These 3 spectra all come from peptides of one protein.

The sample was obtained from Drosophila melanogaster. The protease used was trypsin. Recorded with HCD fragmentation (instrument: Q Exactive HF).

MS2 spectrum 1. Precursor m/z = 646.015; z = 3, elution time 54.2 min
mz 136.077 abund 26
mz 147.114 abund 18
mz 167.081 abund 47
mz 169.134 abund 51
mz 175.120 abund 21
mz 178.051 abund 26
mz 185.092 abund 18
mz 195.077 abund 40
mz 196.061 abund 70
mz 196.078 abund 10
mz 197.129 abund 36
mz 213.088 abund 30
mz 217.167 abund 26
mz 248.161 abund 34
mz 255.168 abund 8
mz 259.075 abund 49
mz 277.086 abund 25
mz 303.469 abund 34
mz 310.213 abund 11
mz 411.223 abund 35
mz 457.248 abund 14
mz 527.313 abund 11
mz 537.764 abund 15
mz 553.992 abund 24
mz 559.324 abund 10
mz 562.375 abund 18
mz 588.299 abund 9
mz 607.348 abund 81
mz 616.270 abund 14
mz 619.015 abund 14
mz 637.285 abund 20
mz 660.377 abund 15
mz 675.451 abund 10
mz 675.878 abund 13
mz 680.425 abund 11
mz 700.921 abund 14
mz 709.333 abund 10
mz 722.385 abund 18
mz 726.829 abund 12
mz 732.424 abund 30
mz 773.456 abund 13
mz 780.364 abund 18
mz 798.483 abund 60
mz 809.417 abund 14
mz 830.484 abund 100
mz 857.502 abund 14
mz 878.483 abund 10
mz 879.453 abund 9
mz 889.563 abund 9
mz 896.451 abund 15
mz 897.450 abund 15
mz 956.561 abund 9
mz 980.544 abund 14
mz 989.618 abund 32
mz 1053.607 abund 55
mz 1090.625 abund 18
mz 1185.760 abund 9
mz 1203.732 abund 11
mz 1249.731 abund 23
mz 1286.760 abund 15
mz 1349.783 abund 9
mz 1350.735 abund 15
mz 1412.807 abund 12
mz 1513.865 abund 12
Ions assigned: 147.11 [y1 +K]; 248.16 [y2 +T]; 411.22 [y3 +Y]; 607.35 [y5 +PV]; 722.39 [y6 +D]; 878.48 [y7 +R]; 1090.63 [y9 +VL]; 1203.73 [y10 +I]; 1350.74 [y11 +M(ox)]; 675.88 [y11++]; 732.42 [y12++ +L]; 830.48 [y14++ +PV]; 553.99 [y14+++]; 277.09 [b2 +EM(ox)]; 1286.76 [y11-CH4SO]; 798.48 [y14-CH4SO++]; 213.09 [b2-CH4SO]; 259.08 [b2-H2O]; 310.21 [internal PVL]; 457.25 [internal M(ox)PVL]; 136.08 [immonium Y]
Peptide candidates: {"EM(ox)PVLM(ox)IVLRDPVYTK": "very strong"}

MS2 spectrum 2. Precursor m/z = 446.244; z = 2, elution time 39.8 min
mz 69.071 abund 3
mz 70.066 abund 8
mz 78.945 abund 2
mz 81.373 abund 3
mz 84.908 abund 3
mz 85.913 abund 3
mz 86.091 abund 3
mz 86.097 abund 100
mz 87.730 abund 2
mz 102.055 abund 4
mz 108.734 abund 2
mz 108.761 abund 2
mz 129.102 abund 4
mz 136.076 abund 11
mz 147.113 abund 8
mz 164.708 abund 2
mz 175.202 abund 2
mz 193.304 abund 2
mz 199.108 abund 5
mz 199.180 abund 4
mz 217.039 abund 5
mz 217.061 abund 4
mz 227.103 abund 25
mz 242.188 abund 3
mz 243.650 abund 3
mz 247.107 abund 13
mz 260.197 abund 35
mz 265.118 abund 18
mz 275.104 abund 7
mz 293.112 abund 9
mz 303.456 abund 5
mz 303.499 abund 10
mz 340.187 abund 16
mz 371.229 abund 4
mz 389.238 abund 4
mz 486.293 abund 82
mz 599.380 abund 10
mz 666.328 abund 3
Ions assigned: 147.11 [y1 +K]; 260.20 [y2 +I]; 389.24 [y3 +E]; 486.29 [y4 +P]; 243.65 [y4++]; 599.38 [y5 +I]; 293.11 [b2 +EY]; 129.10 [y1-H2O]; 242.19 [y2-H2O]; 371.23 [y3-H2O]; 275.10 [b2-H2O]; 102.06 [a1]; 265.12 [a2]; 199.11 [internal PE-CO]; 227.10 [internal PE]; 340.19 [internal IPE]; 70.07 [immonium P]; 86.10 [immonium L/I]; 136.08 [immonium Y]
Peptide candidates: {"EYIPEIK": "very strong"}

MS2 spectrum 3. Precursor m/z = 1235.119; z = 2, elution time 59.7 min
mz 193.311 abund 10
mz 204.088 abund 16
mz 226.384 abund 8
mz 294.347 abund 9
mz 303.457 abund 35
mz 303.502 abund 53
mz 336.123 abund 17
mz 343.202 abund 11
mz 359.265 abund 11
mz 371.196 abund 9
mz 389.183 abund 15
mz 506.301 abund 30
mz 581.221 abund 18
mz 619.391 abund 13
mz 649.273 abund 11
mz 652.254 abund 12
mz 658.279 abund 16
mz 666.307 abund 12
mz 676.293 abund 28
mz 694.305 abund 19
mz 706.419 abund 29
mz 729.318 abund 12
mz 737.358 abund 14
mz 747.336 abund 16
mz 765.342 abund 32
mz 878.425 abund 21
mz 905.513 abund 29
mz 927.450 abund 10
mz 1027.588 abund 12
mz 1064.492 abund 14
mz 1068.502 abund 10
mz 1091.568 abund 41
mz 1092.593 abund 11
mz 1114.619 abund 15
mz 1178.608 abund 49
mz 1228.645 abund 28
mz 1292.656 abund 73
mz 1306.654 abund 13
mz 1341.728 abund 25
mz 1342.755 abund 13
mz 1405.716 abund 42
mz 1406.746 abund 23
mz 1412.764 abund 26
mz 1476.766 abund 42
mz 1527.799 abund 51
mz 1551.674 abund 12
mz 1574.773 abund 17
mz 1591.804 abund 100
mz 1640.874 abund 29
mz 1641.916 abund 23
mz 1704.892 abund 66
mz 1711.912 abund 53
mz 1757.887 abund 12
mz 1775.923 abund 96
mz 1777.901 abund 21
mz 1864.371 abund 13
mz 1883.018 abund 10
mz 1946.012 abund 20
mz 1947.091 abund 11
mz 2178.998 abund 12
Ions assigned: 359.27 [y3 +LVK]; 506.30 [y4 +M(ox)]; 619.39 [y5 +I]; 706.42 [y6 +S]; 905.51 [y8 +AQ]; 1091.57 [y10 +GE]; 1178.61 [y11 +S]; 1292.66 [y12 +N]; 1476.77 [y14 +AL]; 1591.80 [y15 +D]; 1704.89 [y16 +I]; 1775.92 [y17 +A]; 1946.01 [y19 +GI]; 336.12 [b3 +GYD]; 581.22 [b6 +STG]; 694.31 [b7 +I]; 765.34 [b8 +A]; 878.43 [b9 +I]; 1064.49 [b11 +DA]; 1114.62 [y11-CH4SO]; 1527.80 [y15-CH4SO]; 1574.77 [y15-NH3]; 676.29 [b7-H2O]; 747.34 [b8-H2O]; 666.31 [a7]; 371.20 [internal AIDA]
Peptide candidates: {"GYDSTGIAIDALNSGEAQSIM(ox)LVK": "very strong"}

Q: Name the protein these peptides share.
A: glutamine--fructose-6-phosphate transaminase (isomerizing) (Gfat2, Q9VAW3).

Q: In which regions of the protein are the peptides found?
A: GYDSTGIAIDALNSGEAQSIMLVK (34-57), EYIPEIK (360-366), EMPVLMIVLRDPVYTK (588-603).

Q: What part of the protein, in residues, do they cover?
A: Coverage 7% (47/683 residues).